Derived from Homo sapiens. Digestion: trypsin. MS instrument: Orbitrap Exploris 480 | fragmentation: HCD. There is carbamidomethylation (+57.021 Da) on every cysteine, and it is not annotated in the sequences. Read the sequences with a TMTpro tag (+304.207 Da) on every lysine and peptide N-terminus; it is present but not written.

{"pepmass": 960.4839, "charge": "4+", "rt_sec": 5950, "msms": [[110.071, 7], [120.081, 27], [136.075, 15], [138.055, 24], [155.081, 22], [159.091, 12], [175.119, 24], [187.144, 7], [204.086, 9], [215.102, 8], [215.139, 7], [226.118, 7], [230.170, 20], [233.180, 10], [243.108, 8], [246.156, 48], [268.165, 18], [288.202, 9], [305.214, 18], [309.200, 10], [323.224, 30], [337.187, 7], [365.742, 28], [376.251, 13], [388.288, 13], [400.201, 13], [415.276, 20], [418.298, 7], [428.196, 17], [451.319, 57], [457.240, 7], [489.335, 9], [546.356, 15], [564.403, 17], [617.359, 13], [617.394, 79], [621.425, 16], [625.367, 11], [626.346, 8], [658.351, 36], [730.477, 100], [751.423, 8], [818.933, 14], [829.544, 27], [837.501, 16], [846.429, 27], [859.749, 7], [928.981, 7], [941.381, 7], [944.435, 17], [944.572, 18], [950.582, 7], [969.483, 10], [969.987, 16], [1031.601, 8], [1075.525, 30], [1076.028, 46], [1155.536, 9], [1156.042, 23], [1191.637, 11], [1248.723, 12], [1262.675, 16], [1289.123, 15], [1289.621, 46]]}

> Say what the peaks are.
175.119 → y1+
246.156 → y2+
658.351 → y6+
1248.723 → y9+
818.933 → y12++
969.483 → y14++
1075.525 → y16++
1155.536 → y17++
1289.123 → y20++
859.749 → y20+++
376.251 → b1+
489.335 → b2+
546.356 → b3+
617.394 → b4+
730.477 → b5+
829.544 → b6+
944.572 → b7+
1031.601 → b8+
1191.637 → b9+
1262.675 → b10+
155.081 → int. PG
215.102 → int. VD
226.118 → int. APG
268.165 → int. PGL
428.196 → int. PGLC
159.091 → W immonium
305.214 → intact tag
969.987 → y14++ 13C
1076.028 → y16++ 13C
1156.042 → y17++ 13C

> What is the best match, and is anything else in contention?
ALGALVDSCAPGLCPDWDSWDASKPVTN(deam)AR, probability 90%

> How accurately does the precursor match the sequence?
Calculation gives m/z 960.4811, hence an error of +3.0 ppm.

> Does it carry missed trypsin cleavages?
Missed sites: 0.

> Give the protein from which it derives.
Filamin-A (FLNA, P21333), residues 197 to 226.